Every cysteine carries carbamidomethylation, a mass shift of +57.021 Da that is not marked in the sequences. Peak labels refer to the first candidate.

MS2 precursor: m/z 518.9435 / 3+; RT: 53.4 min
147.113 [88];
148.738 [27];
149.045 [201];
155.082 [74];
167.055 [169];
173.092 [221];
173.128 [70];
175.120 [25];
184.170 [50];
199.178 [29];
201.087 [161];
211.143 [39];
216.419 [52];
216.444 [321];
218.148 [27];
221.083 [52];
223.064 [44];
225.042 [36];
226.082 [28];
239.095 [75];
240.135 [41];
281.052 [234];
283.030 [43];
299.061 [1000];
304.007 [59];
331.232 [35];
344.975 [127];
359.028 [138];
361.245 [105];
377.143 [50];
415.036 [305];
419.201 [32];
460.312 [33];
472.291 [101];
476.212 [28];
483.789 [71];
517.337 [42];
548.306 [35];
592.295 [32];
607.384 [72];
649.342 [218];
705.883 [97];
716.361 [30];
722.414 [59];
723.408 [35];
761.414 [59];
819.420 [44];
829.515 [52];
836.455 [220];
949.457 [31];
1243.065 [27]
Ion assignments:
m/z 147.11: y1
m/z 218.15: y2
m/z 331.23: y3
m/z 517.34: y5
m/z 829.52: y9
m/z 483.79: y10(2+)
m/z 548.31: y11(2+)
m/z 649.34: y13(2+)
m/z 705.88: y14(2+)
m/z 240.14: b3-H2O
Leading candidate: GSLSDEHGGVVSVLAK
Certainty: probable, 90%
Formula: C66H111N19O24
Calculated monoisotopic mass: 1553.8049 Da
Intensity explained: 13%
Backbone bonds with an ion: 9 of 15
Observed mass: 1553.809 Da
Residues whose order the peaks leave open: G1-S2, S4-D5, G8-V11, S12-V13

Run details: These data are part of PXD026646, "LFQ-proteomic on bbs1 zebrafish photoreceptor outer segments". The sample originates from Danio rerio. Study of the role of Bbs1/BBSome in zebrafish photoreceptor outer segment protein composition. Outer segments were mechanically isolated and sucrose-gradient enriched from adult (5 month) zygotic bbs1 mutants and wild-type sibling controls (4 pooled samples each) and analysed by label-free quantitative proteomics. Experimental condition: material: photoreceptor outer segments (retina); genotype: bbs1 knockout; time: adult, 5 months; extract: sucrose gradient enriched outer segments. Enzyme: trypsin. Data were collected with HCD fragmentation on Q Exactive HF.